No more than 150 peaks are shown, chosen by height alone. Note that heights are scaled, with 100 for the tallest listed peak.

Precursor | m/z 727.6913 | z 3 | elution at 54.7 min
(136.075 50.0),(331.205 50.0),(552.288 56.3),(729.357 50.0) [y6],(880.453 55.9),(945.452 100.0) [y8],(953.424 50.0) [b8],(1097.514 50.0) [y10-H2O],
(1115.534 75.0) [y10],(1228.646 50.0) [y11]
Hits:
* HM[+15.9949]GPLNTWIGLTDQNGPWK: low

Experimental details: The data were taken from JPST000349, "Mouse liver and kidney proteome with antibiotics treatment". Sample organism: Mus musculus. Enzyme: trypsin. Measurements were performed with TripleTOF 5600 as the instrument.